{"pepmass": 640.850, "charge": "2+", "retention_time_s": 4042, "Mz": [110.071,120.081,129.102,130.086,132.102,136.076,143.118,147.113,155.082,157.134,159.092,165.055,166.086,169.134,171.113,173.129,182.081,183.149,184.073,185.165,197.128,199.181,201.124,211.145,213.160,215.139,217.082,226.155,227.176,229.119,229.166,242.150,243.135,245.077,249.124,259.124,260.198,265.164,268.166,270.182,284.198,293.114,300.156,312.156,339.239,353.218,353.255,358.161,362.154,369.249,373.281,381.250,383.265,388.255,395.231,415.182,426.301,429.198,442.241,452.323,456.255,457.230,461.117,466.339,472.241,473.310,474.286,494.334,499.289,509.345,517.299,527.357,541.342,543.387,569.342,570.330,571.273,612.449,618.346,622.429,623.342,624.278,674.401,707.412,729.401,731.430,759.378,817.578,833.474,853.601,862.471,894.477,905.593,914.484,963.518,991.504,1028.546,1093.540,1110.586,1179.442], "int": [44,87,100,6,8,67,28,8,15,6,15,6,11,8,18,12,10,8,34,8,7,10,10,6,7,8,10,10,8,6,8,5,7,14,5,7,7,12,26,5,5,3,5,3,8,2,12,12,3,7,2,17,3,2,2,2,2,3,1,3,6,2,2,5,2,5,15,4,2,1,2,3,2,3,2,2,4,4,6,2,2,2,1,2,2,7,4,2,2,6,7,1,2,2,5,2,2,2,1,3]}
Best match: AVFTMITEQLK (near certain)
Theoretical neutral mass: 1279.6846 Da
Intensity explained: 32%
Bonds covered: 9 of 10
Residues whose order the peaks leave open: A1-V2
Annotation: Imm-F 120.081, y1-H2O 129.102, y1-NH3 130.086, a2 143.118, y1 147.113, b2 171.113, y2 260.198, y3 388.255, internal ITEQ 472.241, y4-H2O 499.289, y4 517.299, y5 618.346, y6 731.430, y7 862.471, y8 963.518, y9 1110.586

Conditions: The specimen is from Homo sapiens. Experimental condition: material: lung tumor tissue; clinical group: non-small cell lung carcinoma; extract: MHC class I immunoprecipitation (W6/32), eluted peptides. Take into account that no protease digestion was applied to these peptides. Which instrument? orbitrap.